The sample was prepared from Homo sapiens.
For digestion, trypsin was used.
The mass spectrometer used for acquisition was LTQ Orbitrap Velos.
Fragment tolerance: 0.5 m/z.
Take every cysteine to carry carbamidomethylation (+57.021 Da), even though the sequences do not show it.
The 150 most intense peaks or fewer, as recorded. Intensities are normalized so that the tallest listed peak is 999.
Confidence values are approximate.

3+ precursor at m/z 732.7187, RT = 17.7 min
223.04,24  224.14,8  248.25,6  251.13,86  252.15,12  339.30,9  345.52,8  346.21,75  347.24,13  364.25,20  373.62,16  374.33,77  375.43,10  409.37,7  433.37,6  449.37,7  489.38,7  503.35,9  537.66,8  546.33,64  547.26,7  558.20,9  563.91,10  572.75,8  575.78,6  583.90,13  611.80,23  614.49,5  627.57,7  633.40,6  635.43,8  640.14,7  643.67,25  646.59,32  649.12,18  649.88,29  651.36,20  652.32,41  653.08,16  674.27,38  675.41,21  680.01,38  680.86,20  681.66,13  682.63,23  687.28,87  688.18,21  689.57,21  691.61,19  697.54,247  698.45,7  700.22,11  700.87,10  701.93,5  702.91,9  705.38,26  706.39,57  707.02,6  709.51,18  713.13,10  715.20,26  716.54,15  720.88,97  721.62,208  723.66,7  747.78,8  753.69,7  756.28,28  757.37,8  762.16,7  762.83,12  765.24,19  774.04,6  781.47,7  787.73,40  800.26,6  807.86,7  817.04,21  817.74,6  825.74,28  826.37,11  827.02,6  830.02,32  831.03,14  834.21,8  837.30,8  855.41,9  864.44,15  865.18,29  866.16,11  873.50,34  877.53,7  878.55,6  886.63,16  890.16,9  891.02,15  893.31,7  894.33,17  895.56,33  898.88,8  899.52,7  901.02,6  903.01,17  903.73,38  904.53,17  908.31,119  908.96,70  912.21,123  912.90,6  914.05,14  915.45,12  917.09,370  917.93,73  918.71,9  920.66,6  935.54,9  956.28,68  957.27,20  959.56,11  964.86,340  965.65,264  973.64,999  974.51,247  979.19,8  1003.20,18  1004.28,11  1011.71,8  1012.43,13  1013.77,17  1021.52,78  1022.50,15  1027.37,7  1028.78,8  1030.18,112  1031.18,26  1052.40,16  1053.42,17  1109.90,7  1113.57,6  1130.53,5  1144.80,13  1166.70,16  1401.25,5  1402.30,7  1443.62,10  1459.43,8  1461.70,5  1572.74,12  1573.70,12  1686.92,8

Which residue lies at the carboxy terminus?
Residue: arginine (R).

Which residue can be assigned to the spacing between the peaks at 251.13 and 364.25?
Observed difference: 113.12. Matching residue: leucine or isoleucine (L/I). Residue mass: 113.08.

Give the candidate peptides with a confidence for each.
HLISSLQNHNHQLKGDAQR
Confidence: 99%
Other possibilities: -

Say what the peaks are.
* 223.04 = a2
* 251.13 = b2
* 346.21 = b3-H2O
* 364.25 = b3
* 374.33 = y3
* 375.43 = y3 13C
* 546.33 = y5
* 547.26 = y5 13C
* 611.80 = y16(3+)
* 651.36 = b6
* 652.32 = y11(2+)
* 674.27 = y6
* 675.41 = y6 13C
* 687.28 = y18(3+)
* 705.38 = b12(2+)
* 817.04 = b14-H2O(2+)
* 830.02 = y14(2+)
* 873.50 = y15(2+)
* 908.31 = y16-H2O(2+) or y16-NH3(2+)
* 912.21 = b16(2+)
* 917.09 = y16(2+)
* 964.86 = y17-H2O(2+) or y17-NH3(2+)
* 973.64 = y17(2+)
* 1030.18 = y18(2+)